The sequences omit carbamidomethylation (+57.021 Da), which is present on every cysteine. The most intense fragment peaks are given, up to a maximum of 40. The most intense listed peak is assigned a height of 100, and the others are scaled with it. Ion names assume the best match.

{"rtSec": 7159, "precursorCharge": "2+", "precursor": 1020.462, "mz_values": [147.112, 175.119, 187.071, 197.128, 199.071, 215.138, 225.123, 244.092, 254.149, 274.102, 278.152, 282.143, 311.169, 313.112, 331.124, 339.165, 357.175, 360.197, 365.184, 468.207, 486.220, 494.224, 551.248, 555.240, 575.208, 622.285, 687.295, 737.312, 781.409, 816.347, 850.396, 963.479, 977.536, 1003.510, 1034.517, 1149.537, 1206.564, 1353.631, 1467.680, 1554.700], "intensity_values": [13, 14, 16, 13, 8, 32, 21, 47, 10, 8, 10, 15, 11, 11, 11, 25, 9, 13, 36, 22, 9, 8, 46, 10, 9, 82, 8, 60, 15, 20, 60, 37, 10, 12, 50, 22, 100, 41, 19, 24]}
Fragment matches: 147.11 -> y1 +K, 278.15 -> y2 +M, 365.18 -> y3 +S, 494.22 -> y4 +E, 551.25 -> y5 +G, 622.29 -> y6 +A, 737.31 -> y7 +D, 850.40 -> y8 +L, 963.48 -> y9 +L, 1034.52 -> y10 +A, 1149.54 -> y11 +D, 1206.56 -> y12 +G, 1353.63 -> y13 +F, 1467.68 -> y14 +N, 1554.70 -> y15 +S, 357.18 -> b4, 486.22 -> b5 +E, 687.30 -> b7 +SN, 225.12 -> b2-H2O, 282.14 -> b3-H2O, 339.17 -> b4-H2O, 468.21 -> b5-H2O, 555.24 -> b6-H2O, 816.35 -> b8-H2O, 215.14 -> a2, 187.07 -> GE internal, 244.09 -> GGE internal, 274.10 -> GES internal, 313.11 -> ESN-H2O internal, 331.12 -> ESN internal
Call: ELGGESNFGDALLDAGESMK, probability 99%
Modifications: none | Explained intensity: 88%

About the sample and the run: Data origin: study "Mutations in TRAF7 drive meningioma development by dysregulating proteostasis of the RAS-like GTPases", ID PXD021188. Sampled organism(s): Homo sapiens. The study asks how loss of the E3 ubiquitin ligase TRAF7, mutated in meningioma, rewires the proteome of primary meningeal cells. These shotgun proteome runs likely compare TRAF7 knockdown (shTRAF7) with GFP control knockdown (shGFP), in triplicate. Protease used: trypsin. Instrument of acquisition: Q Exactive HF.